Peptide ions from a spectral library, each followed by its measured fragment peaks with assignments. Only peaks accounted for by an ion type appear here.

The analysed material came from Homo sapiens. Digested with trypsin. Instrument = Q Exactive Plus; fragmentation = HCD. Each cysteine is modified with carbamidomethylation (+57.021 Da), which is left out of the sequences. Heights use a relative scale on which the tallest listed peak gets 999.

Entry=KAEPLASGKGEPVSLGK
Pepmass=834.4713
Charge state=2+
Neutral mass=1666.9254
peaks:
129.103[892] "y1-H2O"
130.087[106] "y1-NH3"
147.113[255] "y1"
169.134[187] "internal-PV-CO"
182.129[133] "b2-H2O"
183.149[141] "internal-PL-CO"
186.124[175] "y2-H2O"
197.129[136] "internal-PV"
200.140[210] "b2"
204.135[607] "y2"
211.145[145] "internal-PL"
266.148[83] "internal-PVS-H2O"
282.182[189] "internal-PLA"
284.159[133] "internal-PVS"
311.172[524] "b3-H2O"
312.152[99] "b3-NH3"
317.219[372] "y3"
329.183[999] "b3"
404.251[677] "y4"
539.319[207] "b5"
554.330[125] "internal-PLASGK"
565.313[125] "y12^2"
582.364[102] "y6-H2O"
600.373[818] "y6"
610.357[346] "b6"
670.384[777] "y14^2"
697.388[142] "b7"
725.900[282] "y15-H2O^2"
732.908[191] "b15^2"
734.906[206] "y15^2"
761.418[137] "b16^2"
770.427[248] "y16^2"
786.438[346] "y8"
825.469[302] "prec-H2O^2"
882.508[160] "b9"
914.532[99] "y9"
971.553[276] "y10"
1040.566[90] "y11-H2O"
1058.586[475] "y11"
1068.570[414] "b11"
1129.624[339] "y12"
1242.707[119] "y13"
1264.695[245] "b13"
1321.760[103] "y14-H2O"
1339.761[952] "y14"
1464.805[105] "b15"
//
Estimated confidence: very high

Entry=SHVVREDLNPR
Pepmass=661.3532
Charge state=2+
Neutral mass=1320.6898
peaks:
157.108[54] "y1-H2O"
158.091[55] "y1-NH3"
175.119[455] "y1"
197.104[86] "a2"
225.099[965] "b2"
255.146[496] "y2-NH3"
272.172[343] "y2"
324.167[499] "b3"
369.186[88] "y3-NH3"
412.208[89] "b7^2"
423.236[85] "b4"
499.300[999] "y4"
525.773[95] "b9^2"
549.310[62] "y9^2"
609.329[66] "y10-NH3^2"
614.327[105] "y5"
652.353[121] "prec-H2O^2"
652.844[272] "prec-NH3^2"
743.373[116] "y6"
806.382[63] "b7-NH3"
823.407[791] "b7"
882.445[103] "y7-NH3"
936.493[95] "b8"
981.512[286] "y8-NH3"
1033.508[69] "b9-NH3"
1050.535[457] "b9"
1080.581[299] "y9-NH3"
1147.589[59] "b10"
//
Estimated confidence: very high